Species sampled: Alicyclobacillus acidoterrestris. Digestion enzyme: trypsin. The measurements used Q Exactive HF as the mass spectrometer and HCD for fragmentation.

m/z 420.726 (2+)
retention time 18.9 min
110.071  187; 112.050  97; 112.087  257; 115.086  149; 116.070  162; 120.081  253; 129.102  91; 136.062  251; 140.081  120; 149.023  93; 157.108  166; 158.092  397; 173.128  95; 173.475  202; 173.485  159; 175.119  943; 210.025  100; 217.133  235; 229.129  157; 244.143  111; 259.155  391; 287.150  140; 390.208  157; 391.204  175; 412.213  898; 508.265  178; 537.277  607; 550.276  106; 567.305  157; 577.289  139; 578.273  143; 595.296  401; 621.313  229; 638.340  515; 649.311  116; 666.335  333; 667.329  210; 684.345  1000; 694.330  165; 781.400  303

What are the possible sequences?
#1 RFFGSAR [firm]

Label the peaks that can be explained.
112.087 Imm-R-NH3, 120.081 Imm-F, 157.108 y1-H2O, 158.092 y1-NH3, 175.119 y1, 229.129 y2-NH3, 287.150 b2-NH3, 390.208 y4, 412.213 parent-NH3^2+, 508.265 b4, 537.277 y5, 567.305 a5, 577.289 b5-H2O, 578.273 b5-NH3, 595.296 b5, 638.340 a6, 649.311 b6-NH3, 666.335 b6, 684.345 y6

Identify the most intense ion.
At m/z 684.345 the ion is y6, which denotes the last 6 residues (FFGSAR), charge 1+.

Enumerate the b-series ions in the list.
b4, b5 and b6.